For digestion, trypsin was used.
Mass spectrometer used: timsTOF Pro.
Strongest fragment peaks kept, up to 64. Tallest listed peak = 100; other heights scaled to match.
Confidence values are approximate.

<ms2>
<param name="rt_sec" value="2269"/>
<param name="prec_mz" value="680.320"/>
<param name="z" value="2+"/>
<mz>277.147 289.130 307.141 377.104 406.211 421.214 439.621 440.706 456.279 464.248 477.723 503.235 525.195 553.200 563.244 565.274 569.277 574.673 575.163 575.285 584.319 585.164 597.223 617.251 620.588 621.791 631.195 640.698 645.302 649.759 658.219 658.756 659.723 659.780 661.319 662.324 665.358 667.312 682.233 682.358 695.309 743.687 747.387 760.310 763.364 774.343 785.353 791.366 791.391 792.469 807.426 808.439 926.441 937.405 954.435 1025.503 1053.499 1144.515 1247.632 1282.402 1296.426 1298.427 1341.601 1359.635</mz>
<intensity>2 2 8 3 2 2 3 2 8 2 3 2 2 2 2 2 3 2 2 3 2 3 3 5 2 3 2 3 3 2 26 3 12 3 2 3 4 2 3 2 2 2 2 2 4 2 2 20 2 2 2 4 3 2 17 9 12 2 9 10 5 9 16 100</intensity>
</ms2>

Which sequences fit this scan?
RGDVFSEYVC(+57.02)K (prob. 99%)

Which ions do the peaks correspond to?
p (1359.635), b7 (791.366), b8 (954.435), b9 (1053.499), a9 (1025.503), y2 (307.141), a8 (926.441), b5 (575.285), b6 (662.324), b6-NH3 (645.302), b8++ (477.723), y4 (569.277), y2-H2O (289.130), b7-NH3 (774.343), b8-NH3 (937.405), y6 (785.353), y3 (406.211)

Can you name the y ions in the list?
y2, y3, y4 and y6.